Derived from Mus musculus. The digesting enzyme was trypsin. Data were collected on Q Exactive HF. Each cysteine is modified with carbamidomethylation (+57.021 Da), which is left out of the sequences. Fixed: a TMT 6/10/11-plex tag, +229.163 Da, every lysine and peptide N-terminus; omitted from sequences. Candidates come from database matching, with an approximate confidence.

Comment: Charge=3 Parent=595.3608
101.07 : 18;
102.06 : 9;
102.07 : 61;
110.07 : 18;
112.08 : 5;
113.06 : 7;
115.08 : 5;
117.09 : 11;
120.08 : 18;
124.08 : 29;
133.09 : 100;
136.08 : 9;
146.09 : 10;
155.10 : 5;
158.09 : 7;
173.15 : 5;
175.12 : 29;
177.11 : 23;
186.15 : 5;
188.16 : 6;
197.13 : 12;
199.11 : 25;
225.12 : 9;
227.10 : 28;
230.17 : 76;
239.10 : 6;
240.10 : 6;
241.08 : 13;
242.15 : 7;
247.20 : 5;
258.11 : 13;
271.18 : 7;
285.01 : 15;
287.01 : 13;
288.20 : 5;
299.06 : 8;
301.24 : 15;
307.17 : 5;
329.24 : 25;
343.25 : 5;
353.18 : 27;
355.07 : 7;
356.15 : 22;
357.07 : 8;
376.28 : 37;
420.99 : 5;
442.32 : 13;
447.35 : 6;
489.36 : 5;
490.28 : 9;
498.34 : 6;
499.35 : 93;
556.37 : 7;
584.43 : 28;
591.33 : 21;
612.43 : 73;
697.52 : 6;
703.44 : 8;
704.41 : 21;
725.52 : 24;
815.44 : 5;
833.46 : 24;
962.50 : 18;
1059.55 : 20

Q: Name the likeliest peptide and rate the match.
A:
  VLGLLPEEITAMLR: near certain

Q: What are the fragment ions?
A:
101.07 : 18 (?);
102.06 : 9 (immonium E);
102.07 : 61 (?);
110.07 : 18 (?);
112.08 : 5 (?);
113.06 : 7 (?);
115.08 : 5 (?);
117.09 : 11 (?);
120.08 : 18 (?);
124.08 : 29 (?);
133.09 : 100 (?);
136.08 : 9 (?);
146.09 : 10 (?);
155.10 : 5 (?);
158.09 : 7 (y_1-NH3);
173.15 : 5 (?);
175.12 : 29 (y_1);
177.11 : 23 (?);
186.15 : 5 (?);
188.16 : 6 (?);
197.13 : 12 (?);
199.11 : 25 (?);
225.12 : 9 (?);
227.10 : 28 (?);
230.17 : 76 (cleaved tag);
239.10 : 6 (?);
240.10 : 6 (?);
241.08 : 13 (?);
242.15 : 7 (?);
247.20 : 5 (?);
258.11 : 13 (?);
271.18 : 7 (y_2-NH3);
285.01 : 15 (?);
287.01 : 13 (?);
288.20 : 5 (y_2);
299.06 : 8 (?);
301.24 : 15 (a_1);
307.17 : 5 (?);
329.24 : 25 (b_1);
343.25 : 5 (?);
353.18 : 27 (?);
355.07 : 7 (?);
356.15 : 22 (PEE internal);
357.07 : 8 (?);
376.28 : 37 (?);
420.99 : 5 (?);
442.32 : 13 (b_2);
447.35 : 6 (?);
489.36 : 5 (?);
490.28 : 9 (y_4);
498.34 : 6 (?);
499.35 : 93 (b_3);
556.37 : 7 (?);
584.43 : 28 (a_4);
591.33 : 21 (y_5);
612.43 : 73 (b_4);
697.52 : 6 (a_5);
703.44 : 8 (?);
704.41 : 21 (y_6);
725.52 : 24 (b_5);
815.44 : 5 (y_7-H2O);
833.46 : 24 (y_7);
962.50 : 18 (y_8);
1059.55 : 20 (y_9)

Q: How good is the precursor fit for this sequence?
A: The theoretical m/z is 595.3566, which gives an error of +7.0 ppm.